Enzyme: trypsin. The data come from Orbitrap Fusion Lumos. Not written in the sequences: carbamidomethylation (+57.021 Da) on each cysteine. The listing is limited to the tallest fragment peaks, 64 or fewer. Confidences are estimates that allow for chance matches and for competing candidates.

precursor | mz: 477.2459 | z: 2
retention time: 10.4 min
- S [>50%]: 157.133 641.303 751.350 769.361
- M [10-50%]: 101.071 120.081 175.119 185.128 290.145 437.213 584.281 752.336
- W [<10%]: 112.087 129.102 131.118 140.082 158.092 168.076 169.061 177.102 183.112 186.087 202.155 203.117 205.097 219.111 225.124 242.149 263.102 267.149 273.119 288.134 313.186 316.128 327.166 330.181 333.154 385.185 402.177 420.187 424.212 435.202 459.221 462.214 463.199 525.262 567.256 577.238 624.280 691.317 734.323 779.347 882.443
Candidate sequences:
1) ALQGFFDR, confident
Precursor mass error: +0.6 ppm | Share of listed intensity explained: 92% | Backbone bonds with an ion: 7 of 7
Fragment assignments: 101.071: immonium Q | 112.087: immonium R-NH3 | 120.081: immonium F | 157.133: a(2) | 158.092: y(1)-NH3 | 175.119: y(1) | 177.102: int GF-CO | 185.128: b(2) | 186.087: int QG | 205.097: int GF | 242.149: int LQ | 263.102: int FD | 273.119: y(2)-NH3 | 290.145: y(2) | 313.186: b(3) | 333.154: int QGF | 385.185: y(6)++ | 420.187: y(3)-NH3 | 437.213: y(3) | 567.256: y(4)-NH3 | 584.281: y(4) | 624.280: y(5)-NH3 | 641.303: y(5) | 751.350: y(6)-H2O | 752.336: y(6)-NH3 | 769.361: y(6) | 882.443: y(7)